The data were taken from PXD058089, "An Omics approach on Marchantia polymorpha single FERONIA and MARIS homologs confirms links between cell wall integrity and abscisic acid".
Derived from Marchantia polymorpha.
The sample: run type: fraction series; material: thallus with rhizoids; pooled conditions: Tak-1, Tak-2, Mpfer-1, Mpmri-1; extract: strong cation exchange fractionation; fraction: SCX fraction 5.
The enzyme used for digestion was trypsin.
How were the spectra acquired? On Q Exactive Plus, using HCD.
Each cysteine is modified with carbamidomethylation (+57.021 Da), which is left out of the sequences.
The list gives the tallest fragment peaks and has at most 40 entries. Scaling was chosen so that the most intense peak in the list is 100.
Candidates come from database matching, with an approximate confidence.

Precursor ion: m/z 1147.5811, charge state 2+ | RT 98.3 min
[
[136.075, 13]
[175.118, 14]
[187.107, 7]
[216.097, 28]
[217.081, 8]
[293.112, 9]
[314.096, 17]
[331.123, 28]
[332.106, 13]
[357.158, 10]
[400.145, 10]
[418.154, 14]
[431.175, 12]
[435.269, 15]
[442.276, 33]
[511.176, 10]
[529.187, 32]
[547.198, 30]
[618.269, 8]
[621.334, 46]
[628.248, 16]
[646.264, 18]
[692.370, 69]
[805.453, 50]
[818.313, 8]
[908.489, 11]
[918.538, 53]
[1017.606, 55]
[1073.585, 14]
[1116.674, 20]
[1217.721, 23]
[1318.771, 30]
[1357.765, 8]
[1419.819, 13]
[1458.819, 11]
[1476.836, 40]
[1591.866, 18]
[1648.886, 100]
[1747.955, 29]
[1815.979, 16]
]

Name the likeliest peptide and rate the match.
SQDSEVGDGTTTVVLLAGEFLR [secure]

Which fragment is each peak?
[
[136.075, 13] [?]
[175.118, 14] [y1+]
[187.107, 7] [?]
[216.097, 28] [b2+]
[217.081, 8] [internal SE]
[293.112, 9] [?]
[314.096, 17] [b3-NH3+]
[331.123, 28] [b3+]
[332.106, 13] [internal DSE]
[357.158, 10] [?]
[400.145, 10] [b4-H2O+]
[418.154, 14] [b4+]
[431.175, 12] [internal DSEV]
[435.269, 15] [y3+]
[442.276, 33] [?]
[511.176, 10] [?]
[529.187, 32] [b5-H2O+]
[547.198, 30] [b5+]
[618.269, 8] [a6+]
[621.334, 46] [y5+]
[628.248, 16] [?]
[646.264, 18] [b6+]
[692.370, 69] [y6+]
[805.453, 50] [y7+]
[818.313, 8] [b8+]
[908.489, 11] [?]
[918.538, 53] [y8+]
[1017.606, 55] [y9+]
[1073.585, 14] [?]
[1116.674, 20] [y10+]
[1217.721, 23] [y11+]
[1318.771, 30] [y12+]
[1357.765, 8] [?]
[1419.819, 13] [y13+]
[1458.819, 11] [y14-H2O+]
[1476.836, 40] [y14+]
[1591.866, 18] [y15+]
[1648.886, 100] [y16+]
[1747.955, 29] [y17+]
[1815.979, 16] [?]
]

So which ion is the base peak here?
The identity of the m/z 1648.886 peak is y16+: the last 16 residues (GDGTTTVVLLAGEFLR), charge 1+.

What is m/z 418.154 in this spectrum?
The peak at m/z 418.154 belongs to b4+, i.e. the first 4 residues (SQDS), charge 1+.